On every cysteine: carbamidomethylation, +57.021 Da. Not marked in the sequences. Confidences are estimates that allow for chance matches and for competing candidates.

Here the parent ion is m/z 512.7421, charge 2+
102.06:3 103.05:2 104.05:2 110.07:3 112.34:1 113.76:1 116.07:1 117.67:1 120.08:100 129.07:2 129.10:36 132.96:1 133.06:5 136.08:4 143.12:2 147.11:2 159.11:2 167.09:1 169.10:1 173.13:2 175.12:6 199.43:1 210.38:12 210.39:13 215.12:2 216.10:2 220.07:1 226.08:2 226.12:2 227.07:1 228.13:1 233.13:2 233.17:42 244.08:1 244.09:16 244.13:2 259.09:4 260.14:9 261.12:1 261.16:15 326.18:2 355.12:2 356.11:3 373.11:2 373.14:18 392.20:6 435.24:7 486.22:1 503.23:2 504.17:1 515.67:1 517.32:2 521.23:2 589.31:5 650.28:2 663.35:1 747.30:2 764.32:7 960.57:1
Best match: FLNEEMKN, probability 85%
Modifications: none | Formula: C44H69N11O15S | Theoretical neutral mass: 1023.4695 Da | Share of listed intensity explained: 66% | Bonds covered: 6 of 7 | Neutral mass: 1023.470 Da
Assignments:
- imm E, 102.06
- imm M, 104.05
- imm F, 120.08
- y1, 133.06
- internal NE-CO, 216.10
- internal NE-H2O, 226.08
- internal LN, 228.13
- a2, 233.17
- internal NE, 244.09
- y2-NH3, 244.13
- internal EE, 259.09
- internal MK, 260.14
- y4++, 261.12
- b2, 261.16
- internal NEE-H2O, 355.12
- internal NEE, 373.14
- y3, 392.20
- internal LNEE, 486.22
- y4-H2O, 503.23
- internal NEEM, 504.17
- y4, 521.23
- y5, 650.28
- b6-NH3, 747.30
- b6, 764.32

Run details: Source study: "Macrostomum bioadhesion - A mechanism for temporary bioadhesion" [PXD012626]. Organism of origin: Macrostomum lignano. Sample conditions: strain: DV1. Proteins were cut into peptides with trypsin. Instrument: Q Exactive, HCD.